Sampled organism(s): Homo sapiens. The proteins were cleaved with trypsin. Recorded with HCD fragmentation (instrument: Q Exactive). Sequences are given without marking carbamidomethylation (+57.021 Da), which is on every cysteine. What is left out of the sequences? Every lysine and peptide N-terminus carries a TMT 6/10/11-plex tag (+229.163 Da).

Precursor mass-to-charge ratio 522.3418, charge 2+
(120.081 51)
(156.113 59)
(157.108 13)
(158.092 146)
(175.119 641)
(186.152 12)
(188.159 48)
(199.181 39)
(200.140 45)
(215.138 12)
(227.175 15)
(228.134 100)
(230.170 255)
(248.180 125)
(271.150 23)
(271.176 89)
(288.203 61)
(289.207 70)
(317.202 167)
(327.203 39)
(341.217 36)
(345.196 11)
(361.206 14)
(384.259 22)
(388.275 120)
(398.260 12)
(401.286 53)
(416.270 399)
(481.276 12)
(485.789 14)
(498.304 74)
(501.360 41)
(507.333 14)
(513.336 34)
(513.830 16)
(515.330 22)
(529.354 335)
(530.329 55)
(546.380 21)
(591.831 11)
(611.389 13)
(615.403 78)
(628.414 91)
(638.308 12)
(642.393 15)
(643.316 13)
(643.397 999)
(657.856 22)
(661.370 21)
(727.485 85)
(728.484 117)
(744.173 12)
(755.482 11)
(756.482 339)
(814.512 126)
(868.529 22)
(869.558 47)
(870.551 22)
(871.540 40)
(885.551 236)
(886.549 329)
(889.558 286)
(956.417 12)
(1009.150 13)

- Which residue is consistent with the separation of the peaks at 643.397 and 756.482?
  For a gap of 113.085, the match is leucine or isoleucine (L/I), with residue mass 113.084.

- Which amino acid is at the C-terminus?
  Arginine, written R.

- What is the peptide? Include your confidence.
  {"SVINLLR": 0.99}

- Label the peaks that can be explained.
  b4 at 643.397; y1 at 175.119; b2 at 416.270; b5 at 756.482; b3 at 529.354; intact tag at 230.170; b1 at 317.202; y1-NH3 at 158.092; a2 at 388.275; a5 at 728.484; internal-IN at 228.134; y5 at 628.414; y2-NH3 at 271.176; y6 at 727.485; a4 at 615.403; y4-NH3 at 498.304; a1 at 289.207; y2 at 288.203; y3 at 401.286; b6 at 869.558; internal-IN-CO at 200.140; a3 at 501.360; internal-LL-CO at 199.181; internal-VIN at 327.203; internal-INL at 341.217; precursor-H2O++ at 513.336; y3-NH3 at 384.259; y4 at 515.330; precursor-NH3++ at 513.830; internal-LL at 227.175; y1-H2O at 157.108; y5-NH3 at 611.389; b2-H2O at 398.260

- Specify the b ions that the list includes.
  b1, b2, b3, b4, b5 and b6.

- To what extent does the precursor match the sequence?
  The error is -1.1 ppm, given a calculated m/z of 522.3424.